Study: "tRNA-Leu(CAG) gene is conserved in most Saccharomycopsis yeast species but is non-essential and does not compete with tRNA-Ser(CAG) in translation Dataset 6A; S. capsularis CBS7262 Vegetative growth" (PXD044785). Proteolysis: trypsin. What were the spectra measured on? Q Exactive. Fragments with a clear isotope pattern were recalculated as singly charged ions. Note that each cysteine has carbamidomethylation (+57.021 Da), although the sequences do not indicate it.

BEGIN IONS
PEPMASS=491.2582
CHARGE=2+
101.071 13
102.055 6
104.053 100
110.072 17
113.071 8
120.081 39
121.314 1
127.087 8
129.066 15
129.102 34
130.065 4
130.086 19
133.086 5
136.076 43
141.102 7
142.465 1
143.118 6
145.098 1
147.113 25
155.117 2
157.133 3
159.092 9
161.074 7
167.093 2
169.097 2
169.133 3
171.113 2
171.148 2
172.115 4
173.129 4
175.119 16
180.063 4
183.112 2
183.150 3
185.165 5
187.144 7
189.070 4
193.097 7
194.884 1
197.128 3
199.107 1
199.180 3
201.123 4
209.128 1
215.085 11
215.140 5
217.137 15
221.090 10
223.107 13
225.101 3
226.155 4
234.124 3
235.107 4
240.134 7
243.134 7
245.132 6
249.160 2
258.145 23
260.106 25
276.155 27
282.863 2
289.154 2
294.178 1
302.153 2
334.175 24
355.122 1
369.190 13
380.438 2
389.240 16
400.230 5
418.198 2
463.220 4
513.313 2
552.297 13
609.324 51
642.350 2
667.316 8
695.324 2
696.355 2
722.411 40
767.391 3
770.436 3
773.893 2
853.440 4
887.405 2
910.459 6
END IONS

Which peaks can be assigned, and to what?
147.113 y1; 276.155 y2; 389.240 y3; 552.297 y4; 609.324 y5; 722.411 y6; 853.440 y7; 910.459 y8; 129.066 b2; 260.106 b3; 129.102 y1-18; 130.086 y1-17; 258.145 y2-18; 101.071 a2; 143.118 internal LG-28; 161.074 internal GM-28; 171.113 internal LG; 189.070 internal GM; 193.097 internal GY-28; 215.140 internal LE-28; 217.137 internal ML-28; 221.090 internal GY; 243.134 internal LE; 245.132 internal ML; 302.153 internal GML; 334.175 internal LGY; 463.220 internal GYLE; 102.055 immonium E; 104.053 immonium M; 136.076 immonium Y

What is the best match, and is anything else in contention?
{"AGMLGYLEK": 0.99}